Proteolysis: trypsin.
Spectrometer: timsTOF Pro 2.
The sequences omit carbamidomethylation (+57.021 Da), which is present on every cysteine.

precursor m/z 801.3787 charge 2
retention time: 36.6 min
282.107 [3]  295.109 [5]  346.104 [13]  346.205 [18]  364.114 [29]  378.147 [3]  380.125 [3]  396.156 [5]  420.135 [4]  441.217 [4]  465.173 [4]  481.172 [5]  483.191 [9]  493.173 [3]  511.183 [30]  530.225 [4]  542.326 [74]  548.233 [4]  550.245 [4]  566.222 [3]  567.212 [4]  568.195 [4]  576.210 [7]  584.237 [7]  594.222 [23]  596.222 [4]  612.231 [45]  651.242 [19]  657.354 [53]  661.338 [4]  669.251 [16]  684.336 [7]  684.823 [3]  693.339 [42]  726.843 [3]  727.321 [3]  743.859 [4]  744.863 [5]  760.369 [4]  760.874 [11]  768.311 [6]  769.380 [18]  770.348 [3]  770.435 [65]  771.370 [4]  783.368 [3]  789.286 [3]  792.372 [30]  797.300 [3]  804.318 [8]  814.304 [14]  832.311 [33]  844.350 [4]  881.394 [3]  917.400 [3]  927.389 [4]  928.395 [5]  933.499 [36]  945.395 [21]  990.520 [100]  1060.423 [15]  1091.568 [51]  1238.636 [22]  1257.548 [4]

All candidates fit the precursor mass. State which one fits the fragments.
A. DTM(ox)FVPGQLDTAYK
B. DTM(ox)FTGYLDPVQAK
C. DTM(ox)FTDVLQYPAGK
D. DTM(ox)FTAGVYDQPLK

B. Count the b and y ions that match: 6 for A, 17 for B, 8 for C and 8 for D.

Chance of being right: 0.99
Ions assigned: 990.520 -> y(9) | 542.326 -> y(5) | 770.435 -> y(7) | 657.354 -> y(6) | 1091.568 -> y(10) | 612.231 -> b(5) | 693.339 -> y(12)^2 | 933.499 -> y(8) | 832.311 -> b(7) | 511.183 -> b(4) | 792.372 -> parent-H2O^2 | 364.114 -> b(3) | 594.222 -> b(5)-H2O | 1238.636 -> y(11) | 945.395 -> b(8) | 651.242 -> b(6)-H2O | 346.205 -> y(3) | 769.380 -> parent-CH4SO^2 | 669.251 -> b(6) | 1060.423 -> b(9) | 814.304 -> b(7)-H2O | 346.104 -> b(3)-H2O | 483.191 -> a(4) | 804.318 -> a(7) | 584.237 -> a(5) | 684.336 -> y(12)-H2O^2 | 768.311 -> b(7)-CH4SO | 295.109 -> int. M(ox)F | 396.156 -> int. TM(ox)F | 661.338 -> y(12)-CH4SO^2 | 743.859 -> y(13)^2 | 927.389 -> b(8)-H2O | 548.233 -> b(5)-CH4SO | 493.173 -> b(4)-H2O | 881.394 -> b(8)-CH4SO | 378.147 -> int. TM(ox)F-H2O | 684.823 -> y(12)-NH3^2 | 917.400 -> a(8)